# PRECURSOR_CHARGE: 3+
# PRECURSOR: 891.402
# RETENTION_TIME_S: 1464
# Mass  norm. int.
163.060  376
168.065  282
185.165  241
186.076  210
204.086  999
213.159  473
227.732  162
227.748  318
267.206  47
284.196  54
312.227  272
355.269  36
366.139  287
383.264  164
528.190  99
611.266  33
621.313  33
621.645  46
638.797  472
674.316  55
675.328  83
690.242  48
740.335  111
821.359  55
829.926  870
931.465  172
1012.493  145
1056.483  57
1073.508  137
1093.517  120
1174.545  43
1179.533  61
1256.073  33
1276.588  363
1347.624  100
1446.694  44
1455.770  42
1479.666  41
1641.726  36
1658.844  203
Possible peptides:
* VLVAPPSEEAN[Glycan:HexNAc2Hex5]TTK (0.90)
Calculated mass: 2671.1845 Da
Intensity explained: 69%
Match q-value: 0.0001
Measured neutral mass: 2671.184 Da
Residues whose order the peaks leave open: V1-L2, P5-K14
Annotation: 168.065 -> HexNAc-2H2O oxonium, 185.165 -> a2, 186.076 -> HexNAc-H2O oxonium, 204.086 -> HexNAc oxonium, 213.159 -> b2, 284.196 -> int LVA, 312.227 -> b3, 355.269 -> a4, 366.139 -> HexHexNAc oxonium, 383.264 -> b4, 528.190 -> Hex2HexNAc oxonium, 611.266 -> int PPSEEA, 621.313 -> Y2^3+, 621.645 -> Y2^3+ isotope, 675.328 -> Y3^3+, 829.926 -> Y1^2+, 931.465 -> Y2^2+, 1012.493 -> Y3^2+, 1056.483 -> y10-NH3, 1073.508 -> y10, 1093.517 -> Y4^2+, 1174.545 -> Y5^2+, 1455.770 -> Y0, 1658.844 -> Y1

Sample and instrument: Protease for the digest: trypsin. Fragment ions were generated by HCD.